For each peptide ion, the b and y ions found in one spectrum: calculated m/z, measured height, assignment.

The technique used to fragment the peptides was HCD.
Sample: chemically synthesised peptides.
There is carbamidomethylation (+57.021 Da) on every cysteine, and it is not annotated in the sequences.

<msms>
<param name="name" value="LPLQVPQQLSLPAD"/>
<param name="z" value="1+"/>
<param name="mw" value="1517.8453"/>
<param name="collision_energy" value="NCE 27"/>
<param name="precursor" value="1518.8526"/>
<masses>211.144 302.135 324.228 452.287 551.355 648.408 743.393 776.466 904.525 968.505 1017.609 1067.573 1104.641 1217.725 1385.815 1405.769</masses>
<heights>3 5 2 19 70 4 3 12 32 91 43 7 37 100 6 2</heights>
<assignment>"b2" "y3" "b3" "b4" "b5" "b6" "y7" "b7" "b8" "y9" "b9" "y10" "b10" "b11" "b13" "y13"</assignment>
</msms>

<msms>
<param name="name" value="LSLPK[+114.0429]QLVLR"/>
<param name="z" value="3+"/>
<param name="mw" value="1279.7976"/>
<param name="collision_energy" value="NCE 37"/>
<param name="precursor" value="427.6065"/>
<masses>175.119 201.123 288.203 387.271 435.780 447.774 484.306 500.355 628.414 870.552 967.605</masses>
<heights>63 30 40 56 4 5 100 77 94 49 55</heights>
<assignment>"y1" "b2" "y2" "y3" "y6++" "b7++" "y7++" "y4" "y5" "y6" "y7"</assignment>
</msms>

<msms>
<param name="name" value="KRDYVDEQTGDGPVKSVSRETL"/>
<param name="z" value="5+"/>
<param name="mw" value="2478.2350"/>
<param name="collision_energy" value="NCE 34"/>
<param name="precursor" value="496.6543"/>
<masses>132.102 200.619 233.150 282.150 285.203 307.178 331.685 372.552 379.184 389.198 400.230 453.719 460.264 509.798 517.749 558.325 563.294 568.273 586.835 596.783 605.325 644.349 654.297 662.362 672.859 704.394 723.383 777.389 787.413 791.426 906.432 919.521 1018.589</masses>
<heights>52 10 8 4 4 2 19 15 2 96 17 60 29 6 40 40 15 4 90 6 60 60 6 23 69 25 23 31 6 100 10 35 6</heights>
<assignment>"y1" "b3++" "y2" "b4++" "b2" "y8+++" "b5++" "y10+++" "b9+++" "b6++" "b3" "b7++" "y8++" "y9++" "b8++" "y10++" "b4" "b9++" "y11++" "b10++" "y5" "y12++" "b11++" "b5" "y13++" "y6" "y14++" "b6" "y15++" "y7" "b7" "y8" "y9"</assignment>
</msms>

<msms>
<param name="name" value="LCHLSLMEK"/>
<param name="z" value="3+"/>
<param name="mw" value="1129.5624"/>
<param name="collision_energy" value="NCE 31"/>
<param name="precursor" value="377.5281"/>
<masses>147.113 276.155 304.160 407.196 411.181 429.231 509.246 520.280 524.265 607.312 611.297 720.396 724.381</masses>
<heights>83 54 54 75 94 28 22 27 4 100 39 56 4</heights>
<assignment>"y1" "y2" "y5++" "y3" "b3" "y7++" "y8++" "y4" "b4" "y5" "b5" "y6" "b6"</assignment>
</msms>

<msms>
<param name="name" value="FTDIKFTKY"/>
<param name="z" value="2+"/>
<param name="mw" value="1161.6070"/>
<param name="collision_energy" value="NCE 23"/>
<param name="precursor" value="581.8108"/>
<masses>182.081 249.123 310.176 364.150 400.239 411.224 457.753 477.234 491.274 508.277 558.292 605.329 686.387 752.398 799.471 853.445 914.498 981.540 1015.546</masses>
<heights>35 58 16 38 5 8 33 19 100 49 22 12 35 11 26 30 64 21 13</heights>
<assignment>"y1" "b2" "y2" "b3" "y6++" "y3" "y7++" "b4" "b8++" "y8++" "y4" "b5" "y5" "b6" "y6" "b7" "y7" "b8" "y8"</assignment>
</msms>

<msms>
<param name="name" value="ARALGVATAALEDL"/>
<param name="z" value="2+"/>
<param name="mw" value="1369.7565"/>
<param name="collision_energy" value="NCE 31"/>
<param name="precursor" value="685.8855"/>
<masses>132.102 228.146 247.129 299.183 320.200 370.724 376.171 406.243 412.267 441.761 469.288 498.303 560.293 562.825 568.357 620.338 639.394 740.441 811.478 882.516 995.600 1124.642 1239.669</masses>
<heights>23 2 43 2 1 12 12 38 6 43 3 6 3 3 20 1 18 17 40 100 40 27 11</heights>
<assignment>"y1" "b2" "y2" "b3" "b7++" "b8++" "y3" "b9++" "b4" "b10++" "b5" "b11++" "y5" "b12++" "b6" "b13++" "b7" "b8" "b9" "b10" "b11" "b12" "b13"</assignment>
</msms>

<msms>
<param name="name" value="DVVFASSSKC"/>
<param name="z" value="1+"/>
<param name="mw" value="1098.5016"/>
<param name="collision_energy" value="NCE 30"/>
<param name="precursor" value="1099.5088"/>
<masses>179.048 215.103 307.143 314.171 394.175 461.239 481.208 532.277 568.240 619.309 639.277 786.345 885.413 984.482</masses>
<heights>6 46 53 100 35 61 41 49 79 21 58 55 27 7</heights>
<assignment>"y1" "b2" "y2" "b3" "y3" "b4" "y4" "b5" "y5" "b6" "y6" "y7" "y8" "y9"</assignment>
</msms>

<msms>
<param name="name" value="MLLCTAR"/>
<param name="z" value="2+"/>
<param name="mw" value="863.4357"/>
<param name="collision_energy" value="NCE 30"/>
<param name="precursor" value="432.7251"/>
<masses>175.119 245.132 246.156 310.663 347.204 358.216 507.234 620.318 733.403</masses>
<heights>6 21 2 3 11 2 46 100 31</heights>
<assignment>"y1" "b2" "y2" "y5++" "y3" "b3" "y4" "y5" "y6"</assignment>
</msms>

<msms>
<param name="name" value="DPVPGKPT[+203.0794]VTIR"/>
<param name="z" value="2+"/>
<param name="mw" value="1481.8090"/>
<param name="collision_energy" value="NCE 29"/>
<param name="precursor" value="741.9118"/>
<masses>175.119 213.087 312.155 409.208 509.301 586.338 635.872 684.398 889.499 1017.594 1074.615 1171.668 1270.737</masses>
<heights>2 13 17 2 2 100 9 56 22 1 4 55 1</heights>
<assignment>"y1" "b2" "b3" "b4" "y7++" "y9++" "y10++" "y11++" "y6" "y7" "y8" "y9" "y10"</assignment>
</msms>

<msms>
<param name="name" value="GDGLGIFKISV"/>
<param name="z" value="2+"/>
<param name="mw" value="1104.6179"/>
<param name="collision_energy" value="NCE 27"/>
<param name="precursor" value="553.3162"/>
<masses>118.086 173.056 205.118 230.077 318.202 343.161 400.183 438.781 446.297 494.777 513.267 593.366 660.335 706.450 763.471 788.430 876.555 901.514 933.577 988.546</masses>
<heights>13 12 40 45 1 17 8 2 23 3 10 59 5 15 100 7 4 34 5 12</heights>
<assignment>"y1" "b2" "y2" "b3" "y3" "b4" "b5" "y8++" "y4" "b10++" "b6" "y5" "b7" "y6" "y7" "b8" "y8" "b9" "y9" "b10"</assignment>
</msms>

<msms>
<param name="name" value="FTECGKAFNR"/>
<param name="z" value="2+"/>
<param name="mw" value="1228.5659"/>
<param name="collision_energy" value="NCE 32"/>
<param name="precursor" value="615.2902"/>
<masses>175.119 249.123 289.162 378.166 426.711 436.230 491.232 507.267 541.756 635.362 692.384 852.414 981.457 1082.505</masses>
<heights>19 22 10 4 82 26 55 74 100 25 77 93 97 18</heights>
<assignment>"y1" "b2" "y2" "b3" "y7++" "y3" "y8++" "y4" "y9++" "y5" "y6" "y7" "y8" "y9"</assignment>
</msms>

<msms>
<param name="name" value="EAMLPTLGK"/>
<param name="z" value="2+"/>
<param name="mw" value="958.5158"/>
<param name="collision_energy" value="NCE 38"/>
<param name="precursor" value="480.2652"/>
<masses>147.113 201.087 204.134 258.163 317.218 332.127 418.266 515.319 628.403 759.443</masses>
<heights>12 29 35 6 46 4 23 100 16 4</heights>
<assignment>"y1" "b2" "y2" "y5++" "y3" "b3" "y4" "y5" "y6" "y7"</assignment>
</msms>

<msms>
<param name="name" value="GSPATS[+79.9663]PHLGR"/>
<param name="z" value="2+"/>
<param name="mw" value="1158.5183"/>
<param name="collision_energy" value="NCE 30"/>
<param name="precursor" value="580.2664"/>
<masses>175.119 232.140 242.114 313.151 345.224 424.195 482.283 508.240 551.756 579.336 746.335 847.382 918.419 1015.472</masses>
<heights>7 8 3 5 5 3 5 100 2 29 6 8 9 6</heights>
<assignment>"y1" "y2" "b3" "b4" "y3" "y7++" "y4" "y9++" "y10++" "y5" "y6" "y7" "y8" "y9"</assignment>
</msms>

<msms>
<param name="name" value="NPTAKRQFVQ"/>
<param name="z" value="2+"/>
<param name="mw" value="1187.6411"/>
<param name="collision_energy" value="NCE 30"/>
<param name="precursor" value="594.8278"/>
<masses>147.076 212.103 246.145 313.151 489.280 521.793 537.806 677.373 805.468 876.505 977.553</masses>
<heights>44 20 14 11 26 34 100 13 25 38 24</heights>
<assignment>"y1" "b2" "y2" "b3" "y8++" "b9++" "y9++" "y5" "y6" "y7" "y8"</assignment>
</msms>